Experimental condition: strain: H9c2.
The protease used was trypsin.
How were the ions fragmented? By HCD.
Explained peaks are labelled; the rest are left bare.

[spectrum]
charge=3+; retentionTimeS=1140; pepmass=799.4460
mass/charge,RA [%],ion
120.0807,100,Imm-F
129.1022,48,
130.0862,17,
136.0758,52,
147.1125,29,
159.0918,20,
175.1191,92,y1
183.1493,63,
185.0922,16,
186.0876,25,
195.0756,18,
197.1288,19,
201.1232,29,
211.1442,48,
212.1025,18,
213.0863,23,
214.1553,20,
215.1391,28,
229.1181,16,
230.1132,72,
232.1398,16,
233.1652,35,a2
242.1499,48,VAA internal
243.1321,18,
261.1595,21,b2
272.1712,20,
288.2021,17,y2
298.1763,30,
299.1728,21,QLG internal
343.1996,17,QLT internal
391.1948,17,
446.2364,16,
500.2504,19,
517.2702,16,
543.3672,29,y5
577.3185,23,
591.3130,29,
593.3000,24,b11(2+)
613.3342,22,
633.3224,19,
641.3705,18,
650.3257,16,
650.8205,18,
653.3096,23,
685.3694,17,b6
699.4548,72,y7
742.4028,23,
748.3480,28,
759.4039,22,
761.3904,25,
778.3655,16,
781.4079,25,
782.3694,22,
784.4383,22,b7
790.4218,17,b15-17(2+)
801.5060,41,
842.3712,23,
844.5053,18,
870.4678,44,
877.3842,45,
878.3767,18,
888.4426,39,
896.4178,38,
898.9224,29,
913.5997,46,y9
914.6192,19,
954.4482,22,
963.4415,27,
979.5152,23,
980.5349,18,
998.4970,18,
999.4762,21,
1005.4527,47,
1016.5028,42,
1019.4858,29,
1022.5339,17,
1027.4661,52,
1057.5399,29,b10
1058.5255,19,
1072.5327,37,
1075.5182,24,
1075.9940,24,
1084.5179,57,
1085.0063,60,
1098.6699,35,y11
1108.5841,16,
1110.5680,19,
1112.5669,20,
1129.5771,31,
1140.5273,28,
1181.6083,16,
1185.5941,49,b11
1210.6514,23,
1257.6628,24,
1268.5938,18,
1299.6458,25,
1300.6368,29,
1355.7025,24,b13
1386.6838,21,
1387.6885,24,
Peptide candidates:
  IFSSLHVSGEQLGQLTGVAAILR (prob. 99%)
Modifications: none | Theoretical neutral mass: 2395.3223 Da | Matched intensity: 25% | Measured neutral mass: 2395.316 Da